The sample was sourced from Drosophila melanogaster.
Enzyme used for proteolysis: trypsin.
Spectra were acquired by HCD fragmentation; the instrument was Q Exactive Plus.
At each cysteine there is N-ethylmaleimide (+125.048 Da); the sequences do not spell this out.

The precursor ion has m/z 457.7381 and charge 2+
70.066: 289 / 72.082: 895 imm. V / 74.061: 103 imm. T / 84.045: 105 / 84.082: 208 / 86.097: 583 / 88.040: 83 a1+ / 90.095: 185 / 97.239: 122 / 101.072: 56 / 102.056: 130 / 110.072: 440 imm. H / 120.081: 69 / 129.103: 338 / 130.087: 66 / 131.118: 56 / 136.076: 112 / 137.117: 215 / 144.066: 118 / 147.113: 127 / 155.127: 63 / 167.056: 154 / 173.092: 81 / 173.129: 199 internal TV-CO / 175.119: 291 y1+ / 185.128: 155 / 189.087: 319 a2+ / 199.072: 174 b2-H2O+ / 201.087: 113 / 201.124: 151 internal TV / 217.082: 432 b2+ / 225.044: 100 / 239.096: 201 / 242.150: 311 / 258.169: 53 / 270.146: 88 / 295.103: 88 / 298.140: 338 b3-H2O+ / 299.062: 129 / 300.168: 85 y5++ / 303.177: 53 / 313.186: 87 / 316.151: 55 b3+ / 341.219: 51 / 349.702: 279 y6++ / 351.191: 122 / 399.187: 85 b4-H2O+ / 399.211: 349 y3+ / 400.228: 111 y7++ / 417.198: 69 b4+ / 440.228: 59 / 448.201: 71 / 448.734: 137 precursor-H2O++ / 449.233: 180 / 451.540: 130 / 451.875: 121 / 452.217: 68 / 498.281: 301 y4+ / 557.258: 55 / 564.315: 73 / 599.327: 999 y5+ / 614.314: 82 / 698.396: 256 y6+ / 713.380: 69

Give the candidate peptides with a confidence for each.
- DTVTVSHR: 0.99

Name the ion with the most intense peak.
What appears at m/z 599.327 is y5+, namely the last 5 residues (TVSHR), charge 1+.